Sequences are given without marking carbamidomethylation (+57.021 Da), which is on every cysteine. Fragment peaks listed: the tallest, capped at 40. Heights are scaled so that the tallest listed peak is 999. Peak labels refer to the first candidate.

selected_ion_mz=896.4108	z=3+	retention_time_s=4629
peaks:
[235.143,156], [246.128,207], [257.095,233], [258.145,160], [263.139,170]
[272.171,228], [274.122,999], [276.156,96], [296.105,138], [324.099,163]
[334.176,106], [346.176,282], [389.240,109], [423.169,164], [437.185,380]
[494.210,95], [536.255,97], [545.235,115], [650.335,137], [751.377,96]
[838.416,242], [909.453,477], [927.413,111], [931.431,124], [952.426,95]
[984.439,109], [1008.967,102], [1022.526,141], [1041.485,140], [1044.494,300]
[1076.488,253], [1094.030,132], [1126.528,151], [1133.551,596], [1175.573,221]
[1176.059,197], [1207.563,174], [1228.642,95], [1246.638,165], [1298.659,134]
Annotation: y2+ +EK at 276.156, y3+ +L at 389.240, y6+ +SSS at 650.335, y7+ +T at 751.377, y8+ +S at 838.416, y9+ +A at 909.453, y17++ at 984.439, y19++ +AL at 1076.488, y21++ +YV at 1207.563, b2+ +LC at 274.122, b3+ +Y at 437.185, b4+ +V at 536.255, y2-H2O+ at 258.145, y17-CH4SO++ at 952.426, y19-CH4SO++ at 1044.494, a2+ at 246.128, internal YV-CO at 235.143, internal YV at 263.139, internal CY-CO at 296.105, internal CY at 324.099, internal YVA at 334.176, internal CYV at 423.169, internal CYVA at 494.210
Interpretation: LCYVALDFEQEM(+15.99)QIASTSSSLEK with a sodium ion in place of a proton (+21.982 Da); the site is not settled
How sure: fairly confident, 90%
Alternative assignments: none found
Organism: Dreissena polymorpha | Observed mass: 2686.211 Da

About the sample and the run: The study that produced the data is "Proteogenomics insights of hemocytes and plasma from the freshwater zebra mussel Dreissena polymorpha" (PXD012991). Sample origin: Dreissena polymorpha. Digestion of the proteins employed trypsin. Instrument used: Q Exactive.